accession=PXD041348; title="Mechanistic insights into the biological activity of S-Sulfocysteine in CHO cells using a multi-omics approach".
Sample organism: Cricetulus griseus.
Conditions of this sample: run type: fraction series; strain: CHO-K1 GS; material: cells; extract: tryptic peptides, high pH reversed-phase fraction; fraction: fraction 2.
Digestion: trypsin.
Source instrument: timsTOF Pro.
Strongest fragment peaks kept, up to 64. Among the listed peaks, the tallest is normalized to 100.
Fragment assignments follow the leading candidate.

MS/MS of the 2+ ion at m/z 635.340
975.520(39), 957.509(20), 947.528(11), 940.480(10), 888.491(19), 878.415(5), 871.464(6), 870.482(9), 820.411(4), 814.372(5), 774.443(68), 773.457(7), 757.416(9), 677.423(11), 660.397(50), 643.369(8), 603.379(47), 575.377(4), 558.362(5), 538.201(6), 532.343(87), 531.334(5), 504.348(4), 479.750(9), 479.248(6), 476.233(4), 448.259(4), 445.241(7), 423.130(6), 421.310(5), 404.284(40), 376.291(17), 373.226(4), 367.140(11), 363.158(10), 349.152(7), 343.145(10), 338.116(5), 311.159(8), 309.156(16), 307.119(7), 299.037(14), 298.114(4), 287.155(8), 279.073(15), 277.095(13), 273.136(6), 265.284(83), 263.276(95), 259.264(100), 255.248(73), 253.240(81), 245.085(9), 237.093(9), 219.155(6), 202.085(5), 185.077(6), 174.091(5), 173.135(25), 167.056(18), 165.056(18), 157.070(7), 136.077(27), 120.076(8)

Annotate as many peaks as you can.
532.343: b2+, 774.443: b5+, 660.397: b4+, 603.379: b3+, 404.284: b1+, 975.520: b7+, 136.077: imm. Y, 957.509: b7-H2O+, 888.491: b6+, 376.291: a1+, 947.528: a7+, 757.416: b5-NH3+, 870.482: b6-H2O+, 643.369: b4-NH3+, 871.464: b6-NH3+, 504.348: a2+

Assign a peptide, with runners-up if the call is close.
(+304.21)-VQAGNNSLY
Confidence in the match: firm, 99%

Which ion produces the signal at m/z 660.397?
That's b4+ at m/z 660.397, in other words the first 4 residues (VQAG), charge 1+.

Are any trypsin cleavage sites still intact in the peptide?
None were missed.

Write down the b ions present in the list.
b1, b2, b3, b4, b5, b6 and b7.